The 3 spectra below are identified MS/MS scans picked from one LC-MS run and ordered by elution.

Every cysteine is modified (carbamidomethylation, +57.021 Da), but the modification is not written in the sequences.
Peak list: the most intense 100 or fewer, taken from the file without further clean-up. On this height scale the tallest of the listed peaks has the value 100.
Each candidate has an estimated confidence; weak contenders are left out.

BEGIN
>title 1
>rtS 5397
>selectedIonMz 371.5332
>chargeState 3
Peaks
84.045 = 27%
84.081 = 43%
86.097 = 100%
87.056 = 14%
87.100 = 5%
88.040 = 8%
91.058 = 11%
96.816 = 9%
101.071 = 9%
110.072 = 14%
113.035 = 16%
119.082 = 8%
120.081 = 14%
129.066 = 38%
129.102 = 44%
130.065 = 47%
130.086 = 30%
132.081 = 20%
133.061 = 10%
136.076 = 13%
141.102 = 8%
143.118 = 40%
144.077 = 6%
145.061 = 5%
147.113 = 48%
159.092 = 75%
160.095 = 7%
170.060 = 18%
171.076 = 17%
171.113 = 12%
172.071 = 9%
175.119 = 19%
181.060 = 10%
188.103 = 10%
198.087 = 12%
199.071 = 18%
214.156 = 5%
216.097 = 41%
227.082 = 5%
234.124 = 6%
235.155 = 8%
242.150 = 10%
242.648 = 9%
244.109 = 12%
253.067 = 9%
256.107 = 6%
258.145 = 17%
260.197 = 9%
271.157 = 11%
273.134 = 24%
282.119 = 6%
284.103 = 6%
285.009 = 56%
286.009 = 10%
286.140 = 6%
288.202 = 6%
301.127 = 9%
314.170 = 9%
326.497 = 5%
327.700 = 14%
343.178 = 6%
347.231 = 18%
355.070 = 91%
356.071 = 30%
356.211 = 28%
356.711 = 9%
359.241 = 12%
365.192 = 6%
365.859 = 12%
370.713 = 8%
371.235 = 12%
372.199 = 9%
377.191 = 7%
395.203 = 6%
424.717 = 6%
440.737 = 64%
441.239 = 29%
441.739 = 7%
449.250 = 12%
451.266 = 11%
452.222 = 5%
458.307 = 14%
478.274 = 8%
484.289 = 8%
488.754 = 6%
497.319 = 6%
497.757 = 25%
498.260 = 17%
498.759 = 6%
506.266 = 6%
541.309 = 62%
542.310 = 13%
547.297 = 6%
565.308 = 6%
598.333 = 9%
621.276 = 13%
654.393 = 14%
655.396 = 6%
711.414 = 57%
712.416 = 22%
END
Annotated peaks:
m/z 147.113: y1
m/z 260.197: y2
m/z 347.231: y3
m/z 484.289: y4
m/z 242.648: y4++
m/z 541.309: y5
m/z 271.157: y5++
m/z 654.393: y6
m/z 327.700: y6++
m/z 711.414: y7
m/z 356.211: y7++
m/z 449.250: y8++
m/z 506.266: y9++
m/z 216.097: b2
m/z 129.102: y1-H2O
m/z 130.086: y1-NH3
m/z 440.737: y8-NH3++
m/z 497.757: y9-NH3++
m/z 198.087: b2-H2O
m/z 199.071: b2-NH3
m/z 188.103: a2
m/z 365.859: prec-NH3+++
m/z 143.118: internal-GI-CO
m/z 171.113: internal-GI
m/z 244.109: internal-WG
m/z 273.134: internal-NW-CO
m/z 282.119: internal-GHS
m/z 301.127: internal-NW
m/z 365.192: internal-GIGH
m/z 395.203: internal-IGHS
m/z 84.081: Imm-K-NH3
m/z 86.097: Imm-L/I
m/z 87.056: Imm-N
m/z 110.072: Imm-H
m/z 159.092: Imm-W
m/z 87.100: Imm-L/I M+1
m/z 160.095: Imm-W M+1
m/z 356.711: y7++ M+1
m/z 441.239: y8-NH3++ M+1
m/z 441.739: y8-NH3++ M+2
m/z 498.260: y9-NH3++ M+1
m/z 498.759: y9-NH3++ M+2
m/z 542.310: y5 M+1
m/z 655.396: y6 M+1
m/z 712.416: y7 M+1
Best candidate: TNWGIGHSIK, probability 99%

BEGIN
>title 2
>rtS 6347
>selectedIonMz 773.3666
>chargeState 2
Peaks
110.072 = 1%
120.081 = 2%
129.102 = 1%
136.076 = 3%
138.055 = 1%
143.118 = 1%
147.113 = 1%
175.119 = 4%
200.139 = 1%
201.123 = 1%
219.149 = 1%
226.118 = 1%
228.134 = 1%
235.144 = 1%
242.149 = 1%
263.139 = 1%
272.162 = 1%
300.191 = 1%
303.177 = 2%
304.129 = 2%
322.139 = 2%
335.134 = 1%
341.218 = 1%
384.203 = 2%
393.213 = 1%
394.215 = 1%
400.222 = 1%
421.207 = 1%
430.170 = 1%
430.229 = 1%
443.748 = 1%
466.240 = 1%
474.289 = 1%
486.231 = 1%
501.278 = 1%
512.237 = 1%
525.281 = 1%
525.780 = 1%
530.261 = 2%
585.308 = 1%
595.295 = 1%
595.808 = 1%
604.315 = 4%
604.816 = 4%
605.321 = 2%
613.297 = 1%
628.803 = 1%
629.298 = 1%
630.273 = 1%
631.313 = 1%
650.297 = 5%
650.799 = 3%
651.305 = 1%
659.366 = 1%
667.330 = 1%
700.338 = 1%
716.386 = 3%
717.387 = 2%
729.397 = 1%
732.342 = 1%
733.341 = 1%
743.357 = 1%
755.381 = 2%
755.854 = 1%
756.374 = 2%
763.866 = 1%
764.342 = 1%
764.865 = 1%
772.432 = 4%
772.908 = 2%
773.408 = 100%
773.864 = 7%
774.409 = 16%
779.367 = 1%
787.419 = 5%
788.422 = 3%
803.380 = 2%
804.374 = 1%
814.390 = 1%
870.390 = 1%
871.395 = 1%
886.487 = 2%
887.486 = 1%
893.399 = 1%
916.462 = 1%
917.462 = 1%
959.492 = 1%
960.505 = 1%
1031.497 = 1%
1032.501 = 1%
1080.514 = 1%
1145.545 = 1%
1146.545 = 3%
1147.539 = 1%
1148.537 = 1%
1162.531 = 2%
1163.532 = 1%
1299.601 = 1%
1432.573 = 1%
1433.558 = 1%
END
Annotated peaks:
m/z 175.119: y1
m/z 303.177: y2
m/z 466.240: y3
m/z 732.342: y5
m/z 803.380: y6
m/z 916.462: y7
m/z 1031.497: y8
m/z 1162.531: y9
m/z 1299.601: y10
m/z 650.297: y10++
m/z 384.203: b3
m/z 630.273: b5
m/z 743.357: b6
m/z 814.390: b7
m/z 219.149: a2
m/z 430.170: internal-HEY
m/z 110.072: Imm-H
m/z 120.081: Imm-F
m/z 136.076: Imm-Y
m/z 650.799: y10++ M+1
m/z 651.305: y10++ M+2
m/z 733.341: y5 M+1
m/z 917.462: y7 M+1
m/z 1032.501: y8 M+1
m/z 1163.532: y9 M+1
Best candidate: FVHMDIAHEYQR, probability 99%

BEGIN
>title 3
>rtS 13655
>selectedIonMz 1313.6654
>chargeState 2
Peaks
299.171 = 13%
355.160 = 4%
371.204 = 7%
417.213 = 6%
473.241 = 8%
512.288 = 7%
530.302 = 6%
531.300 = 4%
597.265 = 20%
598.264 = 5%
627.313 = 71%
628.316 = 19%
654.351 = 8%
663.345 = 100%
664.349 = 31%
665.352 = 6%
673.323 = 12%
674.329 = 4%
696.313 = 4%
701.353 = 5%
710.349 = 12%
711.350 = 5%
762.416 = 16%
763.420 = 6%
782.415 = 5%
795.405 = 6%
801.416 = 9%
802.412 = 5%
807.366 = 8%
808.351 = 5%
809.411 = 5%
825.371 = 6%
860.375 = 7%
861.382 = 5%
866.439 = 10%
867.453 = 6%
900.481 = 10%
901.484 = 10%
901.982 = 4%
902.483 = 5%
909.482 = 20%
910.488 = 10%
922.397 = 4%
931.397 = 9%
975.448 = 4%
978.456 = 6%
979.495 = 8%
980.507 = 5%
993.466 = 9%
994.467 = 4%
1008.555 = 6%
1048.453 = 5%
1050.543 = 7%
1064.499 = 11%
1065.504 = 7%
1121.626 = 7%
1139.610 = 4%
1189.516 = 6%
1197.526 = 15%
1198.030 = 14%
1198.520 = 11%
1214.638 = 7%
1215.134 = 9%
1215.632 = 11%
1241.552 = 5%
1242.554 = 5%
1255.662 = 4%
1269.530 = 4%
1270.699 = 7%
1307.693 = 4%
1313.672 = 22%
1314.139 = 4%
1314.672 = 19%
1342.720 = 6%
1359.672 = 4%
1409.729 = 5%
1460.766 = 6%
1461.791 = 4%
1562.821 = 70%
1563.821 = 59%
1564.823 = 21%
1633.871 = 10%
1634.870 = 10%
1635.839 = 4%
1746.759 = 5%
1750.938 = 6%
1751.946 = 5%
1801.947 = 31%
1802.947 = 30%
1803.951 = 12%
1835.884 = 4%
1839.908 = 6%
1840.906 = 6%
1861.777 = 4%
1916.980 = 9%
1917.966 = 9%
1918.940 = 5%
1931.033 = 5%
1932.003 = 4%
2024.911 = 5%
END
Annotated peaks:
m/z 663.345: y5
m/z 762.416: y6
m/z 909.482: y7
m/z 1008.555: y8
m/z 1121.626: y9
m/z 1307.693: y11
m/z 1562.821: y14
m/z 1633.871: y15
m/z 1801.947: y17
m/z 1916.980: y18
m/z 1214.638: y23++
m/z 597.265: b6
m/z 710.349: b7
m/z 825.371: b8
m/z 993.466: b10
m/z 1064.499: b11
m/z 807.366: b8-H2O
m/z 808.351: b8-NH3
m/z 975.448: b10-H2O
m/z 355.160: internal-DPAA
m/z 473.241: internal-PFLD
m/z 512.288: internal-PGPFL
m/z 627.313: internal-PGPFLD
m/z 598.264: b6 M+1
m/z 628.316: internal-PGPFLD M+1
m/z 664.349: y5 M+1
m/z 665.352: y5 M+2
m/z 711.350: b7 M+1
m/z 763.420: y6 M+1
m/z 910.488: y7 M+1
m/z 994.467: b10 M+1
m/z 1065.504: b11 M+1
m/z 1215.134: y23++ M+1
m/z 1215.632: y23++ M+2
m/z 1563.821: y14 M+1
m/z 1564.823: y14 M+2
m/z 1634.870: y15 M+1
m/z 1802.947: y17 M+1
m/z 1803.951: y17 M+2
Best candidate: (pyro)-QSPGPFLDPAAPGTADLVFVPYVER, probability 99%

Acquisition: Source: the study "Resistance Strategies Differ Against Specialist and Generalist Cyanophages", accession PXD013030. The study examines how naturally resistant marine Synechococcus cyanobacteria resist infection by specialist and generalist cyanophages, and whether resistance acts outside the cell (blocking entry) or inside it (arrest during infection). Proteomics was run on cyanobacterial cultures infected with cyanophages, plus an uninfected culture. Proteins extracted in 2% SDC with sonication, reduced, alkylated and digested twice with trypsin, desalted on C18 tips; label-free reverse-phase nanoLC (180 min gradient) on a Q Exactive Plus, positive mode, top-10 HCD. Recorded for this sample: organism: Synechococcus; treatment: uninfected. The proteins underwent trypsin digestion. The spectra were recorded with HCD fragmentation.